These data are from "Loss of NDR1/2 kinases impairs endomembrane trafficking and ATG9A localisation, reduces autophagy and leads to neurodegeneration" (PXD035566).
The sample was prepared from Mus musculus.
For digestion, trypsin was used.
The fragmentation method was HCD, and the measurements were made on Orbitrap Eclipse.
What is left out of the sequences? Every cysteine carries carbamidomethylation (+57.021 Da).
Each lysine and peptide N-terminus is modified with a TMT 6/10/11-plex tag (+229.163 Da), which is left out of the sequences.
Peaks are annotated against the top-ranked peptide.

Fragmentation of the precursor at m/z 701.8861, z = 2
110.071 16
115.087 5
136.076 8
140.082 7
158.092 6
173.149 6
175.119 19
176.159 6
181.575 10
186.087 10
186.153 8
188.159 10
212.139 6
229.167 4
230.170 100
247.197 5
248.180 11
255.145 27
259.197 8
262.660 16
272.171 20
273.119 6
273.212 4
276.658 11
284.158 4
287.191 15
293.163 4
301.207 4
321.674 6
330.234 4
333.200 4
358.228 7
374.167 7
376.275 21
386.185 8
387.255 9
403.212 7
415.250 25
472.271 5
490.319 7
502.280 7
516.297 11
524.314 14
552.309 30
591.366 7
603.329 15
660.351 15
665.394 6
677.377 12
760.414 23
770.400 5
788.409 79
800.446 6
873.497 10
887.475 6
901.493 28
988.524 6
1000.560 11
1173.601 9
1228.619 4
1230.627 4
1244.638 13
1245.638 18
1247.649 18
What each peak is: 175.119 (y1+ +R), 272.171 (y2+ +P), 403.212 (y3+ +M), 502.280 (y4+ +V), 800.446 (y7+ +GQI), 887.475 (y8+ +S), 988.524 (y9+ +T), 287.191 (b1+ +G), 415.250 (b2+ +Q), 516.297 (b3+ +T), 603.329 (b4+ +S), 660.351 (b5+ +G), 788.409 (b6+ +Q), 901.493 (b7+ +I), 1000.560 (b8+ +V), 158.092 (y1-NH3+), 255.145 (y2-NH3+), 386.185 (y3-NH3+), 770.400 (b6-H2O+), 259.197 (a1+), 387.255 (a2+), 760.414 (a6+), 873.497 (a7+), 186.087 (internal GQ), 273.119 (internal SGQ), 374.167 (internal QTSG), 230.170 (cleaved tag)
Top hit: GQTSGQIVMPR
Assignment confidence: near certain
Modifications: only the fixed ones
Elemental formula: C56[13C]4H104N17[15N]O18S
Precursor mass error: -1.8 ppm
Share of listed intensity explained: 60%
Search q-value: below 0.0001
Protein match: Inosine triphosphate pyrophosphatase (Itpa, Q9D892)
Position in protein: 134-144
Organism: Mus musculus
Precursor neutral mass: 1401.758 Da